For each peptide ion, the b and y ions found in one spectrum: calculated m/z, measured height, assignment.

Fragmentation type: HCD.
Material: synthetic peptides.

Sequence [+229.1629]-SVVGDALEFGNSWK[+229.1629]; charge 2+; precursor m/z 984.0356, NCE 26
317.20 = 150 b1
376.28 = 330 y1
416.27 = 340 b2
515.34 = 410 b3
562.36 = 150 y2
572.36 = 90 b4
649.39 = 150 y3
687.39 = 999 b5
758.42 = 210 b6
763.43 = 70 y4
776.40 = 20 y12++
820.45 = 260 y5
871.51 = 250 b7
967.52 = 400 y6
1000.55 = 350 b8
1096.56 = 220 y7
1147.62 = 150 b9
1204.64 = 40 b10
1209.65 = 140 y8
1280.68 = 599 y9
1318.68 = 70 b11
1395.71 = 50 y10
1405.72 = 60 b12
1452.73 = 230 y11
1551.80 = 130 y12
1591.80 = 60 b13
1650.87 = 40 y13

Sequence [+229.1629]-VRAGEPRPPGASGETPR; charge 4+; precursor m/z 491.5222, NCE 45
136.59 = 16 y2++
175.12 = 874 y1
243.17 = 250 b2++
272.17 = 546 y2
278.69 = 31 b3++
307.20 = 94 b4++
329.24 = 312 b1
332.54 = 16 b7+++
371.72 = 999 b5++
373.22 = 437 y3
416.25 = 47 b10+++
420.25 = 219 b6++
436.22 = 109 y9++
439.92 = 47 b11+++
468.94 = 62 b12+++
484.74 = 156 y10++
485.34 = 16 b2
487.94 = 172 b13+++
498.30 = 62 b7++
502.26 = 172 y4
530.96 = 172 b14+++
559.28 = 390 y5
562.79 = 31 y11++
611.32 = 328 y12++
613.40 = 47 b4
623.86 = 31 b10++
646.32 = 468 y6
659.38 = 31 b11++
702.90 = 94 b12++
731.41 = 140 b13++
739.87 = 78 y15++
742.44 = 281 b5
774.37 = 484 y8
795.93 = 78 b14++
871.43 = 437 y9
968.48 = 453 y10

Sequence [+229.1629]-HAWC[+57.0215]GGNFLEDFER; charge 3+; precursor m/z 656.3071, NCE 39
175.12 = 430 y1
184.12 = 30 b1++
219.64 = 30 b2++
226.12 = 20 y3++
304.16 = 70 y2
312.68 = 310 b3++
367.23 = 589 b1
392.69 = 290 b4++
421.20 = 210 b5++
438.27 = 999 b2
449.71 = 240 b6++
451.23 = 619 y3
506.73 = 260 b7++
566.26 = 330 y4
580.27 = 110 b8++
624.35 = 420 b3
695.30 = 549 y5
784.38 = 80 b4
808.38 = 360 y6
841.40 = 40 b5
898.42 = 60 b6
955.45 = 130 y7
1012.46 = 100 b7
1069.49 = 50 y8
1126.52 = 40 y9
1159.53 = 10 b8
1183.54 = 90 y10
1343.57 = 20 y11

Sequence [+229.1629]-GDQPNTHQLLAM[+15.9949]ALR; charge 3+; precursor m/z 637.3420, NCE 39
175.12 = 390 y1
287.19 = 50 b1
288.20 = 60 y2
359.24 = 130 y3
402.22 = 829 b2
490.24 = 220 b7++
506.28 = 30 y4
530.28 = 999 b3
534.80 = 10 y9++
554.27 = 390 b8++
577.31 = 70 y5
610.81 = 140 b9++
667.36 = 50 b10++
690.40 = 80 y6
702.88 = 30 b11++
741.37 = 360 b5
803.48 = 80 y7
842.42 = 300 b6
931.54 = 60 y8
979.48 = 30 b7

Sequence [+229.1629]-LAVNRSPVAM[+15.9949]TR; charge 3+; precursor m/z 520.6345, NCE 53
175.12 = 849 y1
212.10 = 120 y3++
276.17 = 250 y2
343.25 = 609 b1
392.26 = 250 b5++
414.29 = 999 b2
435.77 = 120 b6++
484.30 = 40 b7++
494.24 = 30 y4
513.36 = 330 b3
533.83 = 70 b8++
569.35 = 30 b9++
627.40 = 180 b4

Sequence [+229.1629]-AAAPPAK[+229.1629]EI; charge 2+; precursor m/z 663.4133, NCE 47
301.21 = 659 b1
372.24 = 999 b2
393.75 = 30 y5++
442.28 = 40 y6++
443.28 = 629 b3
533.34 = 20 b7++
540.33 = 60 b4
618.40 = 110 y3
689.44 = 60 y4
708.42 = 30 b6
786.49 = 220 y5
883.55 = 270 y6
954.58 = 20 y7